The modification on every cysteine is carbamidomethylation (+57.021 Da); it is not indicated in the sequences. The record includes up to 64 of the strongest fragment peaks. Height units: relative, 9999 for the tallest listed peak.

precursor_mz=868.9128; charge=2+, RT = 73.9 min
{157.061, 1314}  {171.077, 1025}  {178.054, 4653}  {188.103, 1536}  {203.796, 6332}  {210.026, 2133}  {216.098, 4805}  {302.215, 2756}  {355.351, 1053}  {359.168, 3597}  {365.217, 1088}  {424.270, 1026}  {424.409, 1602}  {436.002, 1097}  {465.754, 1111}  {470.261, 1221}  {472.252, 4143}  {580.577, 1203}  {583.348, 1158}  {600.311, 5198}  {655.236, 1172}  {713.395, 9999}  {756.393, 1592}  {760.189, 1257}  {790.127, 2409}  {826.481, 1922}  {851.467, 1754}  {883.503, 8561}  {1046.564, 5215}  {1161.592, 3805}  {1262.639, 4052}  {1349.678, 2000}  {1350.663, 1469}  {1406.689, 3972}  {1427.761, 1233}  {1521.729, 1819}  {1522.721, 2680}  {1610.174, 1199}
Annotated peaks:
359.168: y3 +N[-17.0265]SR
472.252: y4 +I
600.311: y5 +Q
713.395: y6 +L
826.481: y7 +I
883.503: y8 +G
1046.564: y9 +Y
1161.592: y10 +D
1262.639: y11 +T
1349.678: y12 +S
1406.689: y13 +G
1521.729: y14 +D
216.098: b2 +NT
188.103: a2
1522.721: y14 13C
Potential peptides:
1. NTDGSTDYGILQIN[-17.0265]SR: moderate

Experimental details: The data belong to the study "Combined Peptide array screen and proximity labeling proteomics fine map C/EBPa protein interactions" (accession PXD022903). The sample was prepared from Homo sapiens. Sample conditions: strain: NB4; material: cells; genotype: BirA* ligase only (control); extract: neutravidin pulldown of biotinylated proteins; method: BioID, label-free DDA, Q Exactive HF-X. Enzyme: trypsin. The spectra were recorded with HCD fragmentation.